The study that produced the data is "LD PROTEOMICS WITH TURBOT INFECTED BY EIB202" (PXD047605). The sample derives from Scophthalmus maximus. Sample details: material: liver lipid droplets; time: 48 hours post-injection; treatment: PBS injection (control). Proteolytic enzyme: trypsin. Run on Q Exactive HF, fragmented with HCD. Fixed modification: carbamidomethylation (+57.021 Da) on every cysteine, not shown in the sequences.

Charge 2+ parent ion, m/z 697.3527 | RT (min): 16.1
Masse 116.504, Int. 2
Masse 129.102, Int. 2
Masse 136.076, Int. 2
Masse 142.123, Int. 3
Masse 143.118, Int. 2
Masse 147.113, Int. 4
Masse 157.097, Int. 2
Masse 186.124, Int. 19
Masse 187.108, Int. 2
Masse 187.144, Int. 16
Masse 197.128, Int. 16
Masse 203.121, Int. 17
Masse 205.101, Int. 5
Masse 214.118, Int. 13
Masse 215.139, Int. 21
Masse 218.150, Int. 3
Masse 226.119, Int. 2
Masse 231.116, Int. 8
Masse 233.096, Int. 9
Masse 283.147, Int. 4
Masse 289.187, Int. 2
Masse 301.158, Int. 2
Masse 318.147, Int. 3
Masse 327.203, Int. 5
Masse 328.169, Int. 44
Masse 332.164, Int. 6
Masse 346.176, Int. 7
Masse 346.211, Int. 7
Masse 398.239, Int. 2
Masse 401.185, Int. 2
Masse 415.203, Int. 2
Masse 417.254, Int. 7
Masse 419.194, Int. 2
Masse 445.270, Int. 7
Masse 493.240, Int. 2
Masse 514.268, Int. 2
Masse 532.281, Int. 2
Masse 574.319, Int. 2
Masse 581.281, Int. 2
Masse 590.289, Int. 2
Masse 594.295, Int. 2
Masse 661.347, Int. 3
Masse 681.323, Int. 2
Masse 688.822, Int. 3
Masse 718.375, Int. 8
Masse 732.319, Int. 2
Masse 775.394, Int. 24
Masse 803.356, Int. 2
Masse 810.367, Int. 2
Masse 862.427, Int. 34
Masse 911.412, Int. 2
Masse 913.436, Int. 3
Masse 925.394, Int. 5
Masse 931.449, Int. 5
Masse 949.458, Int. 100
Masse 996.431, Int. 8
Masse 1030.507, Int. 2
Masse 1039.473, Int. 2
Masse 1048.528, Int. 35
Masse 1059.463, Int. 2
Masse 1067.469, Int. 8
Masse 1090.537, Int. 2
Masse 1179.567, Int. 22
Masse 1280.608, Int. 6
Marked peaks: 147.113 is y1 +K | 218.150 is y2 +A | 289.187 is y3 +A | 346.211 is y4 +G | 574.319 is y6 +EV | 661.347 is y7 +S | 718.375 is y8 +G | 775.394 is y9 +G | 862.427 is y10 +S | 949.458 is y11 +S | 1048.528 is y12 +V | 1179.567 is y13 +M | 590.289 is y13(2+) | 1280.608 is y14 +T | 215.139 is b2 +IT | 346.176 is b3 +M | 532.281 is b5 +VS | 129.102 is y1-18 | 931.449 is y11-18 | 581.281 is y13-18(2+) | 197.128 is b2-18 | 328.169 is b3-18 | 514.268 is b5-18 | 187.144 is a2 | 157.097 is int. VG | 187.108 is int. VS | 203.121 is int. MV-28 | 205.101 is int. TM-28 | 231.116 is int. MV | 233.096 is int. TM | 318.147 is int. MVS | 332.164 is int. TMV | 419.194 is int. TMVS
Suggested sequence: ITMVSSGGSEVGAAK
Match confidence: very high
Modifications: none
Molecular formula: C57H100N16O22S
Calculated mass: 1392.6919 Da
Precursor error: -0.7 ppm
Explained intensity: 78%
Bond coverage: 13 of 14
Observed mass: 1392.691 Da
Order taken from the database: E10-V11